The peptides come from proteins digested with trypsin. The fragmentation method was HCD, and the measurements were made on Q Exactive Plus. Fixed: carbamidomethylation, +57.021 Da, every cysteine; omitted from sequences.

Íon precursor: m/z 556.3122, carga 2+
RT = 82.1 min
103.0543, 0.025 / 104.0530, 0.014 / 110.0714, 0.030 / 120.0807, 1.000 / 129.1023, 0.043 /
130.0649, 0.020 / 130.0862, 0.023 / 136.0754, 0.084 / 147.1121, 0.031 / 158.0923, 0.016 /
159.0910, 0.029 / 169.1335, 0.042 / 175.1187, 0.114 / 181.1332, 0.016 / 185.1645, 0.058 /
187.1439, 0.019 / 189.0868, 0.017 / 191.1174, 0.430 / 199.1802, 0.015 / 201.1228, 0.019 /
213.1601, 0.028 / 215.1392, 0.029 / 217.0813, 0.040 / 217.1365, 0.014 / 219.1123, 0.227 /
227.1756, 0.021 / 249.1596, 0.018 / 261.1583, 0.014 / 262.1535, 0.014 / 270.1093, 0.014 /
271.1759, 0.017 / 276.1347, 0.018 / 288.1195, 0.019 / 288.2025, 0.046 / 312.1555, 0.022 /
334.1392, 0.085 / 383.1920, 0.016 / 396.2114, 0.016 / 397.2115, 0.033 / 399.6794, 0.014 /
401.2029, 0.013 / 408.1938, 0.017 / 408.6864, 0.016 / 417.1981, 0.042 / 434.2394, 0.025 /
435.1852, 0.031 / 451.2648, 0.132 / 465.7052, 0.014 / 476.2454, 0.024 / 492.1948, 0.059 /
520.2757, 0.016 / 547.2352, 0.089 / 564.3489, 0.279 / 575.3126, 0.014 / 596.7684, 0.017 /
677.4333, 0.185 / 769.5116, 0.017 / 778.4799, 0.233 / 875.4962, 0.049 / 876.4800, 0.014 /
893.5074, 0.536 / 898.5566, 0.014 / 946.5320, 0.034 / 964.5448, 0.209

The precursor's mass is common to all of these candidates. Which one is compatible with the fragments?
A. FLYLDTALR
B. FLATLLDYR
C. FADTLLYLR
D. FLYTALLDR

Final answer: C, FADTLLYLR. Looking at matched b and y ions, we get 5 for A, 3 for B, 11 for C and 3 for D.

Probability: 99%
Peaks accounted for: y1+ = 175.12; y2+ = 288.20; y3+ = 451.26; y4+ = 564.35; y5+ = 677.43; y6+ = 778.48; y7+ = 893.51; y8+ = 964.54; b2+ = 219.11; b3+ = 334.14; b4+ = 435.19; y1-NH3+ = 158.09; y2-NH3+ = 271.18; y3-NH3+ = 434.24; y7-H2O+ = 875.50; y7-NH3+ = 876.48; y8-H2O+ = 946.53; a2+ = 191.12; int(TL-CO) = 187.14; int(DT-CO) = 189.09; int(LL-CO) = 199.18; int(TL) = 215.14; int(DT) = 217.08; int(LL) = 227.18; int(ADT-H2O) = 270.11; int(ADT) = 288.12; int(ADTL) = 401.20; Imm-F = 120.08; Imm-Y = 136.08